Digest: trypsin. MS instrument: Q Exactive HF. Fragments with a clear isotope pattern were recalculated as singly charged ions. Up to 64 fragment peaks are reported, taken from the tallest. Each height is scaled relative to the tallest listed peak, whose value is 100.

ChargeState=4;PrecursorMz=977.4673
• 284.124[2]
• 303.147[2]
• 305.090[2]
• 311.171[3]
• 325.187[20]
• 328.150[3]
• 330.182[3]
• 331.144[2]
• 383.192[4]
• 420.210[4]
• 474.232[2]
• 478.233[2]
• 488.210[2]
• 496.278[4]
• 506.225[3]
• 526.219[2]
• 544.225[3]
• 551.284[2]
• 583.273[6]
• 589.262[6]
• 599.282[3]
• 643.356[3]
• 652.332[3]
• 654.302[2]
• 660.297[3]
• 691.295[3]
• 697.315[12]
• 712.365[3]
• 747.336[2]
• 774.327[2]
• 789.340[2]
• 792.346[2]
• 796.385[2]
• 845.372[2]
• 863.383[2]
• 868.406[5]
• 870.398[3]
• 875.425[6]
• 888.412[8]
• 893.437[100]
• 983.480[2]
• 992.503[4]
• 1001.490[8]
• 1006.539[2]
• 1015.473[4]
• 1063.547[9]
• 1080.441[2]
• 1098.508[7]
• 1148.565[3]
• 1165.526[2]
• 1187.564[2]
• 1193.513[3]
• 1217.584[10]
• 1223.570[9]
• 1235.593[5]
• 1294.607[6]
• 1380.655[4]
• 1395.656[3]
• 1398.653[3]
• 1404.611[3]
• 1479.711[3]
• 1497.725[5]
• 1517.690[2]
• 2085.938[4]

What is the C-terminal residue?
K, lysine.

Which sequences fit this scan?
VGDSFPEGVIFSYVPVQPETSEFTAC(cam)GIPVNYDASK, 0.99

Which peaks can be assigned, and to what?
284.124 [internal PEG] | 311.171 [internal PVN] | 325.187 [internal PVQ] | 328.150 [internal PET] | 331.144 [internal C(cam)GI] | 383.192 [internal PEGV] | 420.210 [y_4] | 474.232 [internal PVNY] | 478.233 [a_5] | 488.210 [b_5-H2O] | 496.278 [internal PEGVI] | 506.225 [b_5] | 544.225 [internal PETSE] | 551.284 [internal PVQPE] | 583.273 [y_5] | 589.262 [internal PVNYD] | 652.332 [internal PVQPET] | 660.297 [internal PVNYDA] | 691.295 [internal PETSEF] | 697.315 [y_6] | 789.340 [b_8] | 796.385 [y_7] | 870.398 [b_9-H2O] | 875.425 [y_8-H2O] | 888.412 [b_9] | 893.437 [y_8] | 983.480 [b_10-H2O] | 1001.490 [b_10] | 1063.547 [y_10] | 1098.508 [y_20-H2O 2+] | 1148.565 [b_11] | 1217.584 [b_12-H2O] | 1223.570 [y_11] | 1235.593 [b_12] | 1294.607 [y_12] | 1380.655 [b_13-H2O] | 1395.656 [y_13] | 1398.653 [b_13] | 1479.711 [b_14-H2O] | 1497.725 [b_14] | 2085.938 [y_19]

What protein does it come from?
Thioredoxin peroxidase (BJF96_g8783, A0A2J8E1W9), residues 5 to 40.

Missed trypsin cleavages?
Missed sites: 0.

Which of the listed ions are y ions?
y4, y5, y6, y7, y8, y10, y11, y12, y13 and y19.